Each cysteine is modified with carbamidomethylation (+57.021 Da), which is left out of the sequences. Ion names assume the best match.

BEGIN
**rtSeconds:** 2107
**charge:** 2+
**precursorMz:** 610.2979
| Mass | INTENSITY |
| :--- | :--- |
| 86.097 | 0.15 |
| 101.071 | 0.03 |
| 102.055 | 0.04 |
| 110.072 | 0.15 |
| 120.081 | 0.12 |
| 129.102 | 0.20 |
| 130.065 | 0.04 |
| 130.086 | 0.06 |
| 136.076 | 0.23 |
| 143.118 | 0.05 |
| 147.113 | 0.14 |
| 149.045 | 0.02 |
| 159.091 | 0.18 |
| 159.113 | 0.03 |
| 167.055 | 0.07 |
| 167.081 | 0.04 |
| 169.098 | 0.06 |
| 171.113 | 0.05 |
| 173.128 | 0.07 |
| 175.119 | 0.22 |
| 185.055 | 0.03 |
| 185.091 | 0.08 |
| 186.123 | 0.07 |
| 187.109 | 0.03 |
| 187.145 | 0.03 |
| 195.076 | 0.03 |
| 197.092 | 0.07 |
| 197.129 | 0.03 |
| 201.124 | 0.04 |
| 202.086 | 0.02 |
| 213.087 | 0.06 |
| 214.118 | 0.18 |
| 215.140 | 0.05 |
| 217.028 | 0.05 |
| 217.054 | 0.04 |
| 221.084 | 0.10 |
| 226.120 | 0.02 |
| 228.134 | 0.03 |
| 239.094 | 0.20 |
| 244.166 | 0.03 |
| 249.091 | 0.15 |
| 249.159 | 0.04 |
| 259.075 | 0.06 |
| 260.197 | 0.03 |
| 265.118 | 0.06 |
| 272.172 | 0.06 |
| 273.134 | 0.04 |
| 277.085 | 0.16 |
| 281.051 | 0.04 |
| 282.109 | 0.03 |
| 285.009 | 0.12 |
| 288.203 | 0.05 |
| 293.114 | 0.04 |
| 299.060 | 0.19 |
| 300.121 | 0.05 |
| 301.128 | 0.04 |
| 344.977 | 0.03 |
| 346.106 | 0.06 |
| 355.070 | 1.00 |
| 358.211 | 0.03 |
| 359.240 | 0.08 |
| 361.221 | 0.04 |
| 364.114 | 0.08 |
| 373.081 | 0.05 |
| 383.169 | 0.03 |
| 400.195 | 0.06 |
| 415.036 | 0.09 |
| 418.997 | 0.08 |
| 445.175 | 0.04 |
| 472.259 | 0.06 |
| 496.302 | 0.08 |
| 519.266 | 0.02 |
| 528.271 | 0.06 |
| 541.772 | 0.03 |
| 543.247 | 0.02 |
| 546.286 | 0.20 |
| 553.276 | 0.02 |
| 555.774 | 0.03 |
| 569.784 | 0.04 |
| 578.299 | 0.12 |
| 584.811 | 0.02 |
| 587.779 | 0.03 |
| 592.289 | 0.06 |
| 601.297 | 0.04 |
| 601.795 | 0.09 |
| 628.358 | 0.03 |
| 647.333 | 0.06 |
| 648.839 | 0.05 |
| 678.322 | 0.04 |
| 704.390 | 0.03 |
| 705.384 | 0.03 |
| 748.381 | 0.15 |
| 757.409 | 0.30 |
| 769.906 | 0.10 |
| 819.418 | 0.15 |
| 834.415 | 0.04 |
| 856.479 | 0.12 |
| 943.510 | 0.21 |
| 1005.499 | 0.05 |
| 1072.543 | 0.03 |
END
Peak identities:
757.41,y6
175.12,y1
943.51,y8
277.09,b2
249.09,a2
86.10,imm(L/I)
110.07,imm(H)
578.30,precursor-CH4SO²⁺
120.08,imm(F)
856.48,y7
496.30,y4
359.24,y3
364.11,b3
472.26,y8²⁺
346.11,b3-H2O
213.09,b2-CH4SO
528.27,y9-NH3²⁺
259.08,b2-H2O
288.20,y2
300.12,b3-CH4SO
601.30,precursor-H2O²⁺
102.06,imm(E)
445.18,b4-H2O
1072.54,y9
Possible sequences:
- M[Oxidation]ESVFNHAIR: 99%
Modified residues: oxidation on M1
Theoretical neutral mass: 1218.5815 Da
Precursor error: -0.2 ppm
Cleavages seen: 8 of 9
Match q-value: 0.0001
Order not fixed by the main ion series: F5-N6

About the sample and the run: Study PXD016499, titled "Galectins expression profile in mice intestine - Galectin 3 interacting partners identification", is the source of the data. The sample is from Mus musculus. Conditions of this sample: strain: C57BL/6; material: jejunum enterocytes. Protein digestion was performed with trypsin. MS2 fragmentation method: HCD.